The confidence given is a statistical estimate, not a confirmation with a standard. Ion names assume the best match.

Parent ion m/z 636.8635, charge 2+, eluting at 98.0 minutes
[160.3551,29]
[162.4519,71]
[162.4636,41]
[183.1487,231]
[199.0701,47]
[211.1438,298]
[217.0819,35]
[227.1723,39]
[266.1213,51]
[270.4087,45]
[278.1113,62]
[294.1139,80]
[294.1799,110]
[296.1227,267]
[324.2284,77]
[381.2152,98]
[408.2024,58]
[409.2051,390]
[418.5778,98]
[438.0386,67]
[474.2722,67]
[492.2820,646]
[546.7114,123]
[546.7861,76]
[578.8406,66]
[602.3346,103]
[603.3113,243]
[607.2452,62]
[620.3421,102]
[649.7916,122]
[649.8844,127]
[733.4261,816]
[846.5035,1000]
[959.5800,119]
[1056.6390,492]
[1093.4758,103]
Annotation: 294.1799 [y2]; 492.2820 [y4]; 620.3421 [y5]; 733.4261 [y6]; 846.5035 [y7]; 959.5800 [y8]; 1056.6390 [y9]; 217.0819 [b2]; 474.2722 [y4-18]; 602.3346 [y5-18]; 603.3113 [y5-17]; 199.0701 [b2-18]; 296.1227 [b3-18]; 409.2051 [b4-18]; 183.1487 [internal PL-28]; 211.1438 [internal PL]; 324.2284 [internal PLL]
Top candidate: ESPLLLQPTFK [firm]
Elemental formula: C60H97N13O17; Calculated monoisotopic mass: 1271.7125 Da; Backbone bonds with an ion: 7 of 10; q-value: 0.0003; Neutral mass: 1271.712 Da; Residues whose order the peaks leave open: E1-S2, P8-T9, F10-K11

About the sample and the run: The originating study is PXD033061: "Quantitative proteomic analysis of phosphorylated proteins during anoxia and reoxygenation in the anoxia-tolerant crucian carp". Organism(s): Carassius carassius. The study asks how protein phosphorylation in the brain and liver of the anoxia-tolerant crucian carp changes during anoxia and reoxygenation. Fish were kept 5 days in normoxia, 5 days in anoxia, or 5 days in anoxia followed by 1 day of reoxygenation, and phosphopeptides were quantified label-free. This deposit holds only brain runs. Sample conditions: material: brain; extract: phosphopeptides (TiO2 enrichment). The proteins had been digested by trypsin. Data were collected on Q Exactive.